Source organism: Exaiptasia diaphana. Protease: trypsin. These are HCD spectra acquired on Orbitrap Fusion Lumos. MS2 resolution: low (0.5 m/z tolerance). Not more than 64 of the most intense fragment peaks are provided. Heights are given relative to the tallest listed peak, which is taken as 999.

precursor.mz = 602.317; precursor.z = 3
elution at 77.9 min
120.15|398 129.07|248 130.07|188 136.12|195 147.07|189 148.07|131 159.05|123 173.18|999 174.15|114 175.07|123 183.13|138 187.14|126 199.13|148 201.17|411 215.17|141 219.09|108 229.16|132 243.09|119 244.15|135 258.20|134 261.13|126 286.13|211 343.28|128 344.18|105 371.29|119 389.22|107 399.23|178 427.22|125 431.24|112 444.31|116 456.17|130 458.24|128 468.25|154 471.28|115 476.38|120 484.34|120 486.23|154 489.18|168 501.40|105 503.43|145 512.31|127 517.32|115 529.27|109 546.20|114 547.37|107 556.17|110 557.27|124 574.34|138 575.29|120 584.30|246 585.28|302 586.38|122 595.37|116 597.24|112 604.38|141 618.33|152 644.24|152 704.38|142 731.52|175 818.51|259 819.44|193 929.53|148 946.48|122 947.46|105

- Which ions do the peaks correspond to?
  y(1) +K (147.07), y(4) +DLQ (503.43), y(5) +D (618.33), y(6) +L (731.52), y(7) +S (818.51), y(8) +Q (946.48), b(2) +SI (201.17), y(2)-NH3 (258.20), y(3)-NH3 (371.29), b(2)-H2O (183.13), b(5)-H2O (468.25), b(11)-H2O²⁺ (585.28), a(2) (173.18)

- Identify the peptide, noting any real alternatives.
  SIIDGILM[+15.9949]QSLDDLQK, probability 99%

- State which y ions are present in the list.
  y1, y4, y5, y6, y7 and y8.

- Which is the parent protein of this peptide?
  Tektin (A0A913Y4G8), residues 240 to 255.

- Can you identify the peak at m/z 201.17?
  m/z 201.17 is labelled b(2), which refers to the first 2 residues (SI), charge 1+.